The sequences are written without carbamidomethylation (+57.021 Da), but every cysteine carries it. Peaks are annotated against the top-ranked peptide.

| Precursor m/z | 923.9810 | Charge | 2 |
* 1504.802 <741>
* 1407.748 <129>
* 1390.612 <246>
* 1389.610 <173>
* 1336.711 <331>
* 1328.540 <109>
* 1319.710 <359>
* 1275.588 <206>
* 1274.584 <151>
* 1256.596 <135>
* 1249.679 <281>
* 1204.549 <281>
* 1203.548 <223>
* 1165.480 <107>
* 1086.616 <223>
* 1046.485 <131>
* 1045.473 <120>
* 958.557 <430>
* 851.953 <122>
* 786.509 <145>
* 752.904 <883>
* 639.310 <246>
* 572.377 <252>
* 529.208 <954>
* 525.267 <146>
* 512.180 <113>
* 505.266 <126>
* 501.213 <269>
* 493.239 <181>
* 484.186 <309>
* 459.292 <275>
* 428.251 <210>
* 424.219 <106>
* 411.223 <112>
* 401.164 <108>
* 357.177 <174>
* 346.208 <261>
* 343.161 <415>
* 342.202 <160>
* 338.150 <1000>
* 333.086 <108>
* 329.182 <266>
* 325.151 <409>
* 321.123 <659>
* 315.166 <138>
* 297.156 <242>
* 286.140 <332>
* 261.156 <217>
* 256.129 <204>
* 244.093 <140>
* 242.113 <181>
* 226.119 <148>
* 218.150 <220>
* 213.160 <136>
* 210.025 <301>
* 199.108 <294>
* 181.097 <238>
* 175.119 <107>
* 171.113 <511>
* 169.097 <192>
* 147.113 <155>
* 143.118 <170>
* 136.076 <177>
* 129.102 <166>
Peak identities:
ion	m/z
y1 +K	147.113
y2 +A	218.150
y3 +Q	346.208
y4 +L	459.292
y5 +L	572.377
y7 +TI	786.509
y9 +GD	958.557
y10 +Q	1086.616
y11 +Y	1249.679
y12 +S	1336.711
y13 +A	1407.748
y14 +P	1504.802
y14^2	752.904
y16^2 +PT	851.953
b3 +SGP	242.113
b4 +T	343.161
b13	1275.588
y1-H2O	129.102
y3-NH3	329.182
b4-H2O	325.151
b6-H2O	493.239
a4	315.166
internal GPT	256.129
internal TPAS	357.177
immonium Y	136.076
Sequence: SGPTPASYQGDTILLQAK [0.99]
PTMs: none; Chemical formula: C81H131N21O28; Monoisotopic mass: 1845.9472 Da; Backbone bonds with an ion: 14 of 17; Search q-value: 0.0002; Measured neutral mass: 1845.947 Da; Order not fixed by the main ion series: S1-G2, G10-D11, T12-I13

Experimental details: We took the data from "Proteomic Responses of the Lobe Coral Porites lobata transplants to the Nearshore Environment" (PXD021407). The origin of the sample is Porites lobata. Sample conditions: material: coral fragment; extract: host S9 post-mitochondrial protein fraction, tryptic digest. Peptides were generated by digestion with trypsin. Data were collected with HCD fragmentation on Q Exactive.